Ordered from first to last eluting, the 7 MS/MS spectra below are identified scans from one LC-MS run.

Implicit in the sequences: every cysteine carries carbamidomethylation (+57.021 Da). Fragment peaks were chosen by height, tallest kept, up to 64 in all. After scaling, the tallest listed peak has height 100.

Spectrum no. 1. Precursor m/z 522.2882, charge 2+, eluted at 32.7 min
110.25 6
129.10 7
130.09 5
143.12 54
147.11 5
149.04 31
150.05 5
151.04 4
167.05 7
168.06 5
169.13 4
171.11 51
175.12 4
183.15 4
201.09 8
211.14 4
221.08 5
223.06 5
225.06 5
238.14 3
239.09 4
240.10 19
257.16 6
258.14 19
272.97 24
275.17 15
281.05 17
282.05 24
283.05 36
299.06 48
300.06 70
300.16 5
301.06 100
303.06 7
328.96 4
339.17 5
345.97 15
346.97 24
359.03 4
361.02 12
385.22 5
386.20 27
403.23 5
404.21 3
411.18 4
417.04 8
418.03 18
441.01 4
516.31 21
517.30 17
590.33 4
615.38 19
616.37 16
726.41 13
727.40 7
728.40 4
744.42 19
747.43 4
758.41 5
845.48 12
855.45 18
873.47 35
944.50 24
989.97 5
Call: VAEQ[+0.9840]VLQQK
How sure: 0.98
Fragment assignments: 129.10 is y(1)-18, 130.09 is y(1)-17, 143.12 is a(2), 147.11 is y(1), 171.11 is b(2), 257.16 is y(2)-18, 258.14 is y(2)-17, 275.17 is y(2), 300.16 is b(3), 385.22 is y(3)-18, 386.20 is y(3)-17, 403.23 is y(3), 516.31 is y(4), 615.38 is y(5), 744.42 is y(6), 855.45 is y(7)-18, 873.47 is y(7), 944.50 is y(8)

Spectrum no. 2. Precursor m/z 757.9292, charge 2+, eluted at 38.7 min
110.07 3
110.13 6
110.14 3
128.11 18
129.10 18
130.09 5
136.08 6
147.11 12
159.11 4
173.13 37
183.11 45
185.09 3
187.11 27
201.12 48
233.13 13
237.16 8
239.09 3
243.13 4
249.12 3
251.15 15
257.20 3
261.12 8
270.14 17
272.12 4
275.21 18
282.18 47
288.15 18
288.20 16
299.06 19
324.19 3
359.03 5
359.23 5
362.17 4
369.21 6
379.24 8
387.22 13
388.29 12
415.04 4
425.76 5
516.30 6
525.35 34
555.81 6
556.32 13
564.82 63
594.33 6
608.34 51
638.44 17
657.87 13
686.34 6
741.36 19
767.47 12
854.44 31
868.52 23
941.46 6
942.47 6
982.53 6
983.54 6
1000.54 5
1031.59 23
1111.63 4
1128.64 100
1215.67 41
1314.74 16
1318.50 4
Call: VTVSPYTEIHLKK
How sure: 0.99
Fragment assignments: 110.07 is immonium H, 129.10 is y(1)-18, 130.09 is y(1)-17, 136.08 is immonium Y, 147.11 is y(1), 159.11 is int. VS-28, 173.13 is a(2), 183.11 is b(2)-18, 185.09 is int. SP, 187.11 is int. VS, 201.12 is b(2), 233.13 is int. PY-28, 243.13 is int. EI, 251.15 is int. IH, 257.20 is y(2)-18, 261.12 is int. PY, 270.14 is int. TVS-18, 275.21 is y(2), 282.18 is b(3)-18, 288.15 is int. TVS, 359.23 is a(4), 362.17 is int. PYT, 369.21 is b(4)-18, 379.24 is int. HLK, 387.22 is b(4), 388.29 is y(3), 425.76 is y(7)-18^2, 516.30 is y(8)^2, 525.35 is y(4), 555.81 is y(9)-18^2, 564.82 is y(9)^2, 608.34 is y(10)^2, 638.44 is y(5), 657.87 is y(11)^2, 741.36 is int. PYTEIH, 767.47 is y(6), 868.52 is y(7), 1031.59 is y(8), 1128.64 is y(9), 1215.67 is y(10), 1314.74 is y(11)

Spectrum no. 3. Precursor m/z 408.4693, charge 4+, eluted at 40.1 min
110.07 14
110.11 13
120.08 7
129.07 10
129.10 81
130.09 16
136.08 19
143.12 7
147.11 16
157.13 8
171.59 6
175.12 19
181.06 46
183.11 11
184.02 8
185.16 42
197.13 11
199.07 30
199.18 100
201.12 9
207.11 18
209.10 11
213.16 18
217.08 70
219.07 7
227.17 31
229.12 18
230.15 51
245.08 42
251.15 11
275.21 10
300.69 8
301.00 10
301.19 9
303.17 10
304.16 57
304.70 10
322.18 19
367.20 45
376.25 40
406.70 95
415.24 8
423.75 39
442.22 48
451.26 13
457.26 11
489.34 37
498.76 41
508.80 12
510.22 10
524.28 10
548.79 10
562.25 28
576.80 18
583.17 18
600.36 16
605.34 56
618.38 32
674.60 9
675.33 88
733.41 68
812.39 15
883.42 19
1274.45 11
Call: DEQNKGLIDEITKK
How sure: 0.99
Fragment assignments: 129.10 is y(1)-18, 130.09 is y(1)-17, 147.11 is y(1), 217.08 is a(2), 245.08 is b(2), 275.21 is y(2), 300.69 is y(5)-18^2, 367.20 is y(6)^2, 376.25 is y(3), 415.24 is y(7)-17^2, 423.75 is y(7)^2, 489.34 is y(4), 508.80 is y(9)^2, 600.36 is y(5)-18, 618.38 is y(5), 733.41 is y(6)

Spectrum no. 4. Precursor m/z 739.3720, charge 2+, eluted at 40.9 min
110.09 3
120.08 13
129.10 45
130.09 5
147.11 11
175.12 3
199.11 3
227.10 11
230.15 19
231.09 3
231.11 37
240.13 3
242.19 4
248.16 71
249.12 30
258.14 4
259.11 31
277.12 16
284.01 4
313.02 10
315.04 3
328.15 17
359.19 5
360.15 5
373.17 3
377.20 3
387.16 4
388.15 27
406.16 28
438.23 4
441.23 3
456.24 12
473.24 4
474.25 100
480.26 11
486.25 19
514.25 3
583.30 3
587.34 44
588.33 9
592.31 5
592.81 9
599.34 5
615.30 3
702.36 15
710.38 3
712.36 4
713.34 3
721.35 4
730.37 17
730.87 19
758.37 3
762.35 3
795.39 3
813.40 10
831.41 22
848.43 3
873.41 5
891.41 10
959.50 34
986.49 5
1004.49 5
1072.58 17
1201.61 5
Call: EFQ[+0.9840]IKEDIPETK
How sure: 0.99
Fragment assignments: 120.08 is immonium F, 129.10 is y(1)-18, 130.09 is y(1)-17, 147.11 is y(1), 199.11 is int. PE-28, 227.10 is int. PE, 230.15 is y(2)-18, 240.13 is int. KE-18, 242.19 is int. IK, 248.16 is y(2), 249.12 is a(2), 258.14 is int. KE, 259.11 is b(2)-18, 277.12 is b(2), 328.15 is int. PET, 359.19 is y(3)-18, 373.17 is int. KED, 377.20 is y(3), 388.15 is b(3)-18, 406.16 is b(3), 441.23 is int. IPET, 456.24 is y(4)-18, 474.25 is y(4), 480.26 is y(8)^2, 486.25 is int. IKED, 587.34 is y(5), 592.31 is y(10)-18^2, 702.36 is y(6), 730.37 is prec-18^2, 730.87 is prec-18^2+i, 758.37 is b(6)-18, 813.40 is y(7)-18, 831.41 is y(7), 891.41 is b(7), 959.50 is y(8), 986.49 is b(8)-18, 1004.49 is b(8), 1072.58 is y(9)

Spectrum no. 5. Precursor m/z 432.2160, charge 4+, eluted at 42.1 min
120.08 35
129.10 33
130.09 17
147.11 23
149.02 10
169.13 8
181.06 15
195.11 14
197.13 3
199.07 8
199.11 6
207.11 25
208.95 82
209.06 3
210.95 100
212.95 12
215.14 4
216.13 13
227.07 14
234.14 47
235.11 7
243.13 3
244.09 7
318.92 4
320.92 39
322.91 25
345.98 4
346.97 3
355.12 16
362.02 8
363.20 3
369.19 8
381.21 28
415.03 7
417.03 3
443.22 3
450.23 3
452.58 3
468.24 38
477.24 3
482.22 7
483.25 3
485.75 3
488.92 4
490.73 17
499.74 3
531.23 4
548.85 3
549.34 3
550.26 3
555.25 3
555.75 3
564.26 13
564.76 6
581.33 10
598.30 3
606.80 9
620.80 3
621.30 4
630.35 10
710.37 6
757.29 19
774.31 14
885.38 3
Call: EDQMRDKLELSFSK
How sure: 0.90
Fragment assignments: 120.08 is immonium F, 129.10 is y(1)-18, 130.09 is y(1)-17, 147.11 is y(1), 216.13 is y(2)-18, 227.07 is b(2)-18, 234.14 is y(2), 355.12 is b(3)-18, 363.20 is y(3)-18, 381.21 is y(3), 450.23 is y(4)-18, 468.24 is y(4), 499.74 is b(8)-18^2, 531.23 is int. DQMR, 564.26 is b(9)-18^2, 581.33 is y(5), 620.80 is b(10)-18^2, 621.30 is b(10)-17^2, 710.37 is y(6), 757.29 is b(6)-18, 885.38 is b(7)-18

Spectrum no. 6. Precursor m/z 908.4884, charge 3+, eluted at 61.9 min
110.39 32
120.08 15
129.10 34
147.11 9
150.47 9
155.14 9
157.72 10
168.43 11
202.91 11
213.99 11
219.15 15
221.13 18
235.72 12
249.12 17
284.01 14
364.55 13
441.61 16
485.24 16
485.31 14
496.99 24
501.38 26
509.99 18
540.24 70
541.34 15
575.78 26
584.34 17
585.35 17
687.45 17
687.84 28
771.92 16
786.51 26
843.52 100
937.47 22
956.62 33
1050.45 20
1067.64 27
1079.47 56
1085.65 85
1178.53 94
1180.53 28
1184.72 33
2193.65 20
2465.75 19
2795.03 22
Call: VDYDRQSGSAVITFVEIGVADKILK
How sure: 0.90
Fragment assignments: 120.08 is immonium F, 129.10 is y(1)-18, 147.11 is y(1), 221.13 is int. TF-28, 249.12 is int. TF, 501.38 is y(4), 540.24 is b(10)^2, 687.45 is y(6), 687.84 is b(13)-18^2, 786.51 is y(7), 843.52 is y(8), 956.62 is y(9), 1067.64 is y(10)-18, 1079.47 is b(10), 1085.65 is y(10), 1178.53 is b(11), 1184.72 is y(11)

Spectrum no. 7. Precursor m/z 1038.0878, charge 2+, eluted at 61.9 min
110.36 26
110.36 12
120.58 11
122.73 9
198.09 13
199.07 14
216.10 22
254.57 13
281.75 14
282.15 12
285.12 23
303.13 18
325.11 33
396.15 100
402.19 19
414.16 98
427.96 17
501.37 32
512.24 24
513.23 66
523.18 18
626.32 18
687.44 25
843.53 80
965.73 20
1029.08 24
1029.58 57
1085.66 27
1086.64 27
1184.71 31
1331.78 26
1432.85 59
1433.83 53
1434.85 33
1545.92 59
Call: QSGSAVITFVEIGVADKILK
How sure: 0.90
Fragment assignments: 198.09 is b(2)-18, 199.07 is b(2)-17, 216.10 is b(2), 303.13 is int. SGSA, 414.16 is b(5)-17, 501.37 is y(4), 512.24 is b(6)-18, 513.23 is b(6)-17, 626.32 is b(7)-17, 687.44 is y(6), 843.53 is y(8), 1029.08 is prec-18^2, 1029.58 is prec-17^2, 1085.66 is y(10), 1184.71 is y(11), 1331.78 is y(12), 1432.85 is y(13), 1545.92 is y(14)

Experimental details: The sample comes from Homo sapiens. Proteins were proteolysed with trypsin. Fragmentation technique: HCD.